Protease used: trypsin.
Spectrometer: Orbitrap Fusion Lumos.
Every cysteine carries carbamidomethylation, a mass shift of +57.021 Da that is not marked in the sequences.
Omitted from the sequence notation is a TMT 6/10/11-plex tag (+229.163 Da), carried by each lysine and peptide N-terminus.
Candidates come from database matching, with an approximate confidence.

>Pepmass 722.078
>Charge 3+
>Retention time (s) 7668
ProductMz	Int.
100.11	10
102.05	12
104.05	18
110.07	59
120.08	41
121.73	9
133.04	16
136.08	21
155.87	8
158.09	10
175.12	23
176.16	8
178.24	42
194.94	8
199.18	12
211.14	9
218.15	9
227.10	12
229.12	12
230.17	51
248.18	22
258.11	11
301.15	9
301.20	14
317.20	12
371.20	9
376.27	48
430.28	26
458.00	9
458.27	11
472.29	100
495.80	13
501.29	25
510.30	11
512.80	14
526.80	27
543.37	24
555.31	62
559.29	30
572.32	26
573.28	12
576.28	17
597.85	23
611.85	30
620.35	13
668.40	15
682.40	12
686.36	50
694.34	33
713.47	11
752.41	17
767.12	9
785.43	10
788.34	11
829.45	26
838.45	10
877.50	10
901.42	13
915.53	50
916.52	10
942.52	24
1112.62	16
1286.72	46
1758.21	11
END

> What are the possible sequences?
* TVLIGSDHGLIEIDPVTR | 99%

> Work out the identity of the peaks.
102.05	E immonium
110.07	H immonium
158.09	y1-NH3
175.12	y1
230.17	whole tag
430.28	b2
472.29	y4
526.80	b8(2+)
543.37	b3
555.31	b9(2+)
611.85	b10(2+)
668.40	b11(2+)
713.47	b5
829.45	y7
915.53	b7
942.52	y8
1112.62	y10

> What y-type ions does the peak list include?
y1, y4, y7, y8 and y10.